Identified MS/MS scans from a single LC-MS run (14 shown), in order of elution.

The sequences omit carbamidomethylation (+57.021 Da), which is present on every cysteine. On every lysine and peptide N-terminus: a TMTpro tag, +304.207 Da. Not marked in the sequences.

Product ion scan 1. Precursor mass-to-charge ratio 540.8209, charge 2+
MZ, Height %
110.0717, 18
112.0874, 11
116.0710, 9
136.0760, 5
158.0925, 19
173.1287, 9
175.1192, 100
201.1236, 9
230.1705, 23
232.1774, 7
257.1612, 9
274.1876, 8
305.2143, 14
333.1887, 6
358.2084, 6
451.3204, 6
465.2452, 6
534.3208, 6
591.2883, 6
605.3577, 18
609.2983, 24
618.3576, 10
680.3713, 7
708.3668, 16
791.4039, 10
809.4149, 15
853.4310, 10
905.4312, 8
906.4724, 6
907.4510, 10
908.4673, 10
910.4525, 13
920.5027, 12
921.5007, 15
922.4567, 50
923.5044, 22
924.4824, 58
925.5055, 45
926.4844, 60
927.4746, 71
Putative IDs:
1. ATGAISTR (0.90)
Molecular formula: C39[13C]7H82N12[15N]2O15
Calculated monoisotopic mass: 1079.6260 Da
Explained intensity: 22%
Protein: Magnesium transporter MRS2-11, chloroplastic (MRS2-11, Q058N4)
Marked peaks: immonium R-NH3 at 112.0874, y1-NH3 at 158.0925, y1 at 175.1192, tag ion at 305.2143, b3 at 534.3208, b4 at 605.3577
Apparently also in the isolation window: CGSVTVR, charge 2, m/z 541.80; its peaks: y2 at 274.1876, b3 at 609.2983, y6 at 618.3576, b4 at 708.3668, b5 at 809.4149

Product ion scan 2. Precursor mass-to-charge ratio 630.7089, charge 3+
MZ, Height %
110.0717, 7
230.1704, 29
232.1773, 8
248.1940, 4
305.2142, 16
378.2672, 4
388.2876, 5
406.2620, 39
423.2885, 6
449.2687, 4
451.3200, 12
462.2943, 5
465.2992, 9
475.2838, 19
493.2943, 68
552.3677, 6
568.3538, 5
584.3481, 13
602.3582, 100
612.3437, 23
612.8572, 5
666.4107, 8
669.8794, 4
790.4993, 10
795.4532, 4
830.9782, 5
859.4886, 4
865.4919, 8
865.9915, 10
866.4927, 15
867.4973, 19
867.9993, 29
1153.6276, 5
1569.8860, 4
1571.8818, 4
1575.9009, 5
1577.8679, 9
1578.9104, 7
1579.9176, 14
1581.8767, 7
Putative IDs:
1. KGETAENTK (0.90)
Molecular formula: C63[13C]21H143N15[15N]6O26
Calculated monoisotopic mass: 1889.1040 Da
Explained intensity: 14%
Marked peaks: tag ion at 305.2142, y1 at 451.3200, b3^2 at 462.2943, y2 at 552.3677, b6^2 at 612.8572, y3 at 666.4107, b7^2 at 669.8794, y4 at 795.4532, y5 at 866.4927

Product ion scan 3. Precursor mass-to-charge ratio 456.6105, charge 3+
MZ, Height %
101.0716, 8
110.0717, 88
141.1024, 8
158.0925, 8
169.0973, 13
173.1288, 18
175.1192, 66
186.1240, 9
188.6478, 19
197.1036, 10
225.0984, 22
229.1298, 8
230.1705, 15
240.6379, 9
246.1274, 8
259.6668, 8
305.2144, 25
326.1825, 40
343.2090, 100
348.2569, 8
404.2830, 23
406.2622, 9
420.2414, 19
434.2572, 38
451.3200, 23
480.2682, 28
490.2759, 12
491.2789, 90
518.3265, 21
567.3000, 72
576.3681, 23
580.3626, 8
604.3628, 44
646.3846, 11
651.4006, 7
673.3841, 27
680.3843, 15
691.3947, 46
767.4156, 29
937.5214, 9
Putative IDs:
1. VNQAAEK (0.90)
Molecular formula: C47[13C]14H104N12[15N]4O18
Calculated monoisotopic mass: 1366.8066 Da
Explained intensity: 12%
Protein: Pyridoxal phosphate homeostasis protein (At1g11930, Q944L8)
Marked peaks: immonium Q at 101.0716, tag ion at 305.2144, b1 at 404.2830, y1 at 451.3200, b2 at 518.3265, y2 at 580.3626, b3 at 646.3846, y3 at 651.4006
Apparently also in the isolation window: EGISISHPAR, charge 3, m/z 457.60; its peaks: y1 at 175.1192, y3 at 343.2090, y4 at 480.2682, b2 at 491.2789, y5 at 567.3000, b3 at 604.3628, y6 at 680.3843, b4 at 691.3947, y7 at 767.4156, y9 at 937.5214

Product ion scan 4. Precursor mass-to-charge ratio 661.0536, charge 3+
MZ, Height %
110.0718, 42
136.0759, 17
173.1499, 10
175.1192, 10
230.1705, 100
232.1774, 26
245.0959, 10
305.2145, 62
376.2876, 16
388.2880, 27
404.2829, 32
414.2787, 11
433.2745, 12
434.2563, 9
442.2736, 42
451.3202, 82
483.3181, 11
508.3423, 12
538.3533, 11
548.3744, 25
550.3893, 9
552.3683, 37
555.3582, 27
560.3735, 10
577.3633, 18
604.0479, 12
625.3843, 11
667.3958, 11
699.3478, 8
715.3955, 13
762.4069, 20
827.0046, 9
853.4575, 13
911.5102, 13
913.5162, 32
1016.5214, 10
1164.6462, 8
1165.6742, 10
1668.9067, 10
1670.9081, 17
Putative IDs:
1. VKEYGEDTK (0.99)
Molecular formula: C70[13C]21H148N14[15N]6O27
Calculated monoisotopic mass: 1980.1349 Da
Explained intensity: 35%
Marked peaks: immonium Y at 136.0759, tag ion at 305.2145, a1 at 376.2876, b1 at 404.2829, y1 at 451.3202, b3^2 at 483.3181, y2 at 552.3683, y3 at 667.3958, b7^2 at 715.3955, y5 at 853.4575, y6 at 1016.5214

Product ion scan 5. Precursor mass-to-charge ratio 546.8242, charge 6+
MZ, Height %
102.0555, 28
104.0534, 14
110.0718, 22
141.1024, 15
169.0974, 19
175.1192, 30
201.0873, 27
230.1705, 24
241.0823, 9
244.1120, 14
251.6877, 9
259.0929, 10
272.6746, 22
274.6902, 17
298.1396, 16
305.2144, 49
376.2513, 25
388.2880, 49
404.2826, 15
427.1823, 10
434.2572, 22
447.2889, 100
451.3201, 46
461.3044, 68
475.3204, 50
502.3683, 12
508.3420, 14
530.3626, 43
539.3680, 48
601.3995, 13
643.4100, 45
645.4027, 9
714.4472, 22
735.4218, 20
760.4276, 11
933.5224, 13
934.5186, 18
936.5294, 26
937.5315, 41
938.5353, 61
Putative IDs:
1. AAPVAEAPKPAEEEEAPKPK (0.90)
Molecular formula: C123[13C]28H247N27[15N]8O43
Calculated monoisotopic mass: 3274.8919 Da
Explained intensity: 42%
Marked peaks: immonium E at 102.0555, y2^2 at 274.6902, int(EAP) at 298.1396, tag ion at 305.2144, b1 at 376.2513, int(PAEE) at 427.1823, b2 at 447.2889, y1 at 451.3201, y2-H2O at 530.3626, y4^2 at 539.3680, int(APK) at 601.3995, b4 at 643.4100, b5 at 714.4472

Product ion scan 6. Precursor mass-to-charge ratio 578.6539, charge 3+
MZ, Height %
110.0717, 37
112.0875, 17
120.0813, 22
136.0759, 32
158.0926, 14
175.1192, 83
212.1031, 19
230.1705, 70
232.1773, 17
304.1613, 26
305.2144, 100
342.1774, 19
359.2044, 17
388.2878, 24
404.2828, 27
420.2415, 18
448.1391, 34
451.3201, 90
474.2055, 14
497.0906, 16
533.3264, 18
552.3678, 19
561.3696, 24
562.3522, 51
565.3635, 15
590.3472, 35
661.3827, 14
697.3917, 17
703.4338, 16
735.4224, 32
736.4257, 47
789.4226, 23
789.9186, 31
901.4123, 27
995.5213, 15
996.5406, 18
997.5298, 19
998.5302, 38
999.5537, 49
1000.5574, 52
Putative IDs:
1. VGELIGGSQREER (0.90)
Molecular formula: C66[13C]7H125N21[15N]2O25
Calculated monoisotopic mass: 1732.9393 Da
Explained intensity: 32%
Marked peaks: immonium R-NH3 at 112.0875, y1-NH3 at 158.0926, y1 at 175.1192, y2 at 304.1613, tag ion at 305.2144, b1 at 404.2828, a3 at 562.3522, b3 at 590.3472, b4 at 703.4338, y8-NH3 at 901.4123

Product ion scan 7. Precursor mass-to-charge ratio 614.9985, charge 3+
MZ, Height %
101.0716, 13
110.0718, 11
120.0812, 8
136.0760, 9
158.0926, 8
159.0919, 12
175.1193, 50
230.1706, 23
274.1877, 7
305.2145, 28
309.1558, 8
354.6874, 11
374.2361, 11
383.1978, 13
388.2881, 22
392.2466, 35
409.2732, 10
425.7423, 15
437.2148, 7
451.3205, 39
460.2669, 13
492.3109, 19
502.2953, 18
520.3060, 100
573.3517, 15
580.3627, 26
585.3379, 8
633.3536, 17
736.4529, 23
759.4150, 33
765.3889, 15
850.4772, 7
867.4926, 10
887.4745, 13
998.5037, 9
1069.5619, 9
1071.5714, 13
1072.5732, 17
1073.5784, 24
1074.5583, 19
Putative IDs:
1. SQPPNQQGEIWVR (0.99)
Molecular formula: C75[13C]7H128N22[15N]2O24
Calculated monoisotopic mass: 1841.9709 Da
Explained intensity: 52%
Marked peaks: immonium Q at 101.0716, y1-NH3 at 158.0926, immonium W at 159.0919, y1 at 175.1193, y2 at 274.1877, tag ion at 305.2145, int(PPN) at 309.1558, b1 at 392.2466, int(QPPN) at 437.2148, y3 at 460.2669, a2 at 492.3109, b2-H2O at 502.2953, b2 at 520.3060, y4 at 573.3517, y6 at 759.4150, y7 at 887.4745, y8-NH3 at 998.5037

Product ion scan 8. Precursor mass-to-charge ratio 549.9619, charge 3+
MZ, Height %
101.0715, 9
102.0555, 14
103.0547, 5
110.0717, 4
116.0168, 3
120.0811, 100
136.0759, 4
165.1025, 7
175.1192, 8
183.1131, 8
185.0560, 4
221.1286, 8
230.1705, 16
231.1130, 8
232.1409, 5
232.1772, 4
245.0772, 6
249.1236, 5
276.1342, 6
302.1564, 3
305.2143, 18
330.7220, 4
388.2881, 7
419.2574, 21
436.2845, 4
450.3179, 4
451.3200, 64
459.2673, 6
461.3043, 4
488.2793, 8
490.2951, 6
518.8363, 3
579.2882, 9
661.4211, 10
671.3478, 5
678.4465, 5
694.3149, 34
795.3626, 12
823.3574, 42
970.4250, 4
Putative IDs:
1. NCDEFQVK (0.99)
Molecular formula: C59[13C]14H116N14[15N]4O22S
Calculated monoisotopic mass: 1646.8583 Da
Explained intensity: 71%
Protein: Aconitate hydratase 1 (ACO1, Q42560)
Marked peaks: immonium Q at 101.0715, immonium E at 102.0555, immonium F at 120.0811, int(DE) at 245.0772, int(FQ) at 276.1342, tag ion at 305.2143, b1 at 419.2574, y1 at 451.3200, b2 at 579.2882, y3-NH3 at 661.4211, y3 at 678.4465, b3 at 694.3149, a4 at 795.3626, b4 at 823.3574, b5 at 970.4250

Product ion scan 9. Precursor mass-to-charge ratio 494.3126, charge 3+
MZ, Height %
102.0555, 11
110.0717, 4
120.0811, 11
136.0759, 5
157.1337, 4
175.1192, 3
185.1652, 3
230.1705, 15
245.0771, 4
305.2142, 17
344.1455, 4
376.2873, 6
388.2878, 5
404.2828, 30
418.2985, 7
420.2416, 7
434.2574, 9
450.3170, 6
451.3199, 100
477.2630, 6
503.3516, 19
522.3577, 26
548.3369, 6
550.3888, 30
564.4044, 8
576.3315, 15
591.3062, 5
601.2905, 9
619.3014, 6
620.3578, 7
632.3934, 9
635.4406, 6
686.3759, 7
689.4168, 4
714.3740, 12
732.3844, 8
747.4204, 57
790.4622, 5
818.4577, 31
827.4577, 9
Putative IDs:
1. VVEDALVK (0.99)
Molecular formula: C55[13C]14H119N11[15N]4O19
Calculated monoisotopic mass: 1479.9158 Da
Explained intensity: 60%
Marked peaks: immonium E at 102.0555, int(ED) at 245.0771, tag ion at 305.2142, int(VED) at 344.1455, a1 at 376.2873, b1 at 404.2828, y1 at 451.3199, b2 at 503.3516, y2 at 550.3888, b3 at 632.3934, b4 at 747.4204, a5 at 790.4622, b5 at 818.4577

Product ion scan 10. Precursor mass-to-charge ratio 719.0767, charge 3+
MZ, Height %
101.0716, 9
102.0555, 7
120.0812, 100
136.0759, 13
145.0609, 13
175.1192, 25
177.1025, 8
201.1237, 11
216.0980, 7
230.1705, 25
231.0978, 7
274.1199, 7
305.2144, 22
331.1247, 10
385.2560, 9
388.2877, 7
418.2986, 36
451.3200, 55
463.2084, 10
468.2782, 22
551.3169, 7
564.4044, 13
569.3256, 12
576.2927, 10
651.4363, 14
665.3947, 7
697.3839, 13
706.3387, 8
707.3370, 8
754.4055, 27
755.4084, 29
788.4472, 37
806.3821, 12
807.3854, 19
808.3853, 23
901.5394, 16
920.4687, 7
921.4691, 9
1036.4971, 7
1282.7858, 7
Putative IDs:
1. LPSGELVSGSSDASLK (0.90)
Molecular formula: C81[13C]14H161N19[15N]4O32
Calculated monoisotopic mass: 2154.2029 Da
Explained intensity: 29%
Marked peaks: immonium E at 102.0555, tag ion at 305.2144, b1 at 418.2986, y1 at 451.3200, y2 at 564.4044, y3 at 651.4363, b5 at 788.4472, b6 at 901.5394

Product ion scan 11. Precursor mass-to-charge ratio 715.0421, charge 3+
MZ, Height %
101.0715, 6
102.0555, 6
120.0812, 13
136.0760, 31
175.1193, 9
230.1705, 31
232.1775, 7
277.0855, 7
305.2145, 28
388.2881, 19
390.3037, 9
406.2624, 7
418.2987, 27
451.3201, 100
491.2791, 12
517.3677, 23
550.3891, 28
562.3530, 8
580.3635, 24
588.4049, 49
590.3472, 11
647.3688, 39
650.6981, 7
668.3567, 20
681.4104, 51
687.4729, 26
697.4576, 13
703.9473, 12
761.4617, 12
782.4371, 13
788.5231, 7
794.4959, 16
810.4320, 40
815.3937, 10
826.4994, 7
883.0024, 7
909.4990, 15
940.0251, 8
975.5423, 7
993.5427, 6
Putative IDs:
1. GEVGYVTCM[Oxidation]EFVK (0.99)
Molecular formula: C83[13C]14H153N17[15N]4O28S2
Calculated monoisotopic mass: 2142.0986 Da
Explained intensity: 48%
Marked peaks: immonium E at 102.0555, immonium F at 120.0812, immonium Y at 136.0760, int(M[Oxidation]E) at 277.0855, tag ion at 305.2145, y1 at 451.3201, b2 at 491.2791, y2 at 550.3891, a3 at 562.3530, b3 at 590.3472, b4 at 647.3688, y3 at 697.4576, a5 at 782.4371, b5 at 810.4320, y4 at 826.4994, b6 at 909.4990

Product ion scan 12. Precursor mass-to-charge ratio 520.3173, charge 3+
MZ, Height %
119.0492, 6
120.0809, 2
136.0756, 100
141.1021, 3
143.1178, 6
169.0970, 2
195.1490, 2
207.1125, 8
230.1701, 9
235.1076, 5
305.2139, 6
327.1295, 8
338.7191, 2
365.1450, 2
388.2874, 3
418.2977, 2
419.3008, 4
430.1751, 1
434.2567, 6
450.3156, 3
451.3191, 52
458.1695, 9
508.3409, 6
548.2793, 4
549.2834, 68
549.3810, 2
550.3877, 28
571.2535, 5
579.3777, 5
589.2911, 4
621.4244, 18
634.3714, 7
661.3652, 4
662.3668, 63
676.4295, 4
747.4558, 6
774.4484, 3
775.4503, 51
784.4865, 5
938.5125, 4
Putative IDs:
1. EDILYAVK (0.99)
Molecular formula: C60[13C]14H121N11[15N]4O20
Calculated monoisotopic mass: 1557.9263 Da
Explained intensity: 81%
Marked peaks: immonium Y at 136.0756, int(YA-CO) at 207.1125, int(YA) at 235.1076, tag ion at 305.2139, b1 at 434.2567, y1 at 451.3191, b2 at 549.2834, y2 at 550.3877, y3 at 621.4244, a3 at 634.3714, b3 at 662.3668, a4 at 747.4558, b4 at 775.4503, y4 at 784.4865, b5 at 938.5125

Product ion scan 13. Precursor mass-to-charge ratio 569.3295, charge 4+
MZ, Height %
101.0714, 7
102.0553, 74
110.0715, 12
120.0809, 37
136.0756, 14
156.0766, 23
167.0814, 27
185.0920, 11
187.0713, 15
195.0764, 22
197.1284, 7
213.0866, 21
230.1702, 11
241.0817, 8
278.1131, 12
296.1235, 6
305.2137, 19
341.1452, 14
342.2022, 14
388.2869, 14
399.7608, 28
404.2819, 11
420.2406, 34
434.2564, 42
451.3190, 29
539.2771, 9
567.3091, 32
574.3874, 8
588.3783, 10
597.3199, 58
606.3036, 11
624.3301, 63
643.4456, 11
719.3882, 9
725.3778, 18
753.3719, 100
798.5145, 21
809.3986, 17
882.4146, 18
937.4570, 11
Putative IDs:
1. EYPDQVILDVPLKH (0.99)
Molecular formula: C93[13C]14H170N20[15N]4O29
Calculated monoisotopic mass: 2273.2917 Da
Explained intensity: 41%
Marked peaks: immonium Q at 101.0714, immonium E at 102.0553, immonium H at 110.0715, immonium Y at 136.0756, y1 at 156.0766, tag ion at 305.2137, int(PDQ) at 341.1452, int(ILD) at 342.2022, y4^2 at 399.7608, b1 at 434.2564, y2 at 588.3783, b2 at 597.3199, int(PLK) at 643.4456, y4 at 798.5145, b4 at 809.3986, b5 at 937.4570

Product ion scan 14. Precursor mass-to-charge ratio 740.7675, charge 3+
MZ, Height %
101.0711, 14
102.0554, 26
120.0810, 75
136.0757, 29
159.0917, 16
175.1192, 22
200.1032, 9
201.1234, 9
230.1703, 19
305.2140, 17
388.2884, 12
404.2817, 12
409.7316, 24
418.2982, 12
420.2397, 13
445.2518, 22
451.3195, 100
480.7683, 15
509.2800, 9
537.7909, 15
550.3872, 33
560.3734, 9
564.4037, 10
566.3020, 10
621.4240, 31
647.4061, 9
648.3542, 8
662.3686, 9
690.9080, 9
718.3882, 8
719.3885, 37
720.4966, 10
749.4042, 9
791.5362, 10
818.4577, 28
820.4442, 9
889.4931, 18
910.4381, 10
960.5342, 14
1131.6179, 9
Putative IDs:
1. DVEAVAAGGGVQAAVAVK (0.99)
Molecular formula: C85[13C]14H168N22[15N]4O30
Calculated monoisotopic mass: 2219.2771 Da
Explained intensity: 48%
Marked peaks: immonium Q at 101.0711, immonium E at 102.0554, int(QA) at 200.1032, tag ion at 305.2140, b1 at 420.2397, y1 at 451.3195, y2 at 550.3872, y3 at 621.4240, b3 at 648.3542, b4 at 719.3885, y4 at 720.4966, y5 at 791.5362, b5 at 818.4577, b6 at 889.4931, b7 at 960.5342

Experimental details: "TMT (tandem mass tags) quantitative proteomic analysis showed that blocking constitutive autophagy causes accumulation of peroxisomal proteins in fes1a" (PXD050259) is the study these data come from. Biological source: Arabidopsis thaliana. Experimental condition: material: seedlings; medium: MS solid medium. Proteins were subjected to digestion with trypsin. The peptide ions were fragmented by HCD; the mass spectrometer was Q Exactive HF.